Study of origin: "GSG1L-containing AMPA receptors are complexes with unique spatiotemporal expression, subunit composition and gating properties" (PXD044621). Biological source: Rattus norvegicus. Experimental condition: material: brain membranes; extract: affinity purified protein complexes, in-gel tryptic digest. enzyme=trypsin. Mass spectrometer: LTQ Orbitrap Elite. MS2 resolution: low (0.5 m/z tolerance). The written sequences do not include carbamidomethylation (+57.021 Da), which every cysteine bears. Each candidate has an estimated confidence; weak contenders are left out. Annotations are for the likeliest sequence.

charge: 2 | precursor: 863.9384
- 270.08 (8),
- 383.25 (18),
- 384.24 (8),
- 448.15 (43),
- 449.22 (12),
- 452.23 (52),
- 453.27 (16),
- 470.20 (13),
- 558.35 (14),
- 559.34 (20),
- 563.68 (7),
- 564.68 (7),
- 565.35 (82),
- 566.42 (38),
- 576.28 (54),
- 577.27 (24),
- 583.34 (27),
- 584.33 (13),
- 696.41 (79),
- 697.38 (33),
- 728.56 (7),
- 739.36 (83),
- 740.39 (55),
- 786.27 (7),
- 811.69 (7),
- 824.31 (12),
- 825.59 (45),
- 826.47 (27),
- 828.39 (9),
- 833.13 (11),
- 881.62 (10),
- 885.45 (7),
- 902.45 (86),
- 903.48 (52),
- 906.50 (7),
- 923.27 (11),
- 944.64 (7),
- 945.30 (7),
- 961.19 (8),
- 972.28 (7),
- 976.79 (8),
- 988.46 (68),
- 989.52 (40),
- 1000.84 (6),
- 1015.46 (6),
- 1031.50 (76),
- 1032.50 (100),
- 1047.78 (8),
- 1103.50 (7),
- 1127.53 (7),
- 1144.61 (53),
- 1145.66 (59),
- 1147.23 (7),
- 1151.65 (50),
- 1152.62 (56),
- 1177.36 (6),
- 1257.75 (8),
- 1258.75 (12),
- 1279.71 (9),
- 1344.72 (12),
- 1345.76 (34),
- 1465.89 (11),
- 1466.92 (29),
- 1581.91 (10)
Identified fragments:
  448.15 y(3) +WDK
  576.28 y(4) +Q
  739.36 y(5) +Y
  902.45 y(6) +Y
  1031.50 y(7) +E
  1144.61 y(8) +I
  1257.75 y(9) +L
  1344.72 y(10) +S
  270.08 b(3) +[Formyl]-GAL
  383.25 b(4) +L
  470.20 b(5) +S
  583.34 b(6) +L
  696.41 b(7) +I
  825.59 b(8) +E
  988.46 b(9) +Y
  1151.65 b(10) +Y
  1279.71 b(11) +Q
  1465.89 b(12) +W
  558.35 y(4)-18
  559.34 y(4)-17
  885.45 y(6)-17
  1127.53 y(8)-17
  452.23 b(5)-18
  565.35 b(6)-18
  449.22 y(3) iso1
  453.27 b(5)-18 iso1
  566.42 b(6)-18 iso1
  577.27 y(4) iso1
  584.33 b(6) iso1
  697.38 b(7) iso1
  826.47 b(8) iso1
  903.48 y(6) iso1
  989.52 b(9) iso1
Suggested sequence: [Formyl]-GALLSLIEYYQWDK (85%)
Modifications: formylation on the N-terminus; Monoisotopic mass: 1725.8614 Da; Mass error: +0.5 ppm; Intensity explained: 69%; Cleavages seen: 10 of 13; Source protein: Glutamate receptor 2 (Gria2, P19491); Residues: 134-147; Species: Rattus norvegicus; Observed mass: 1725.862 Da; Residues the ladder does not order: G1-L3, D13-K14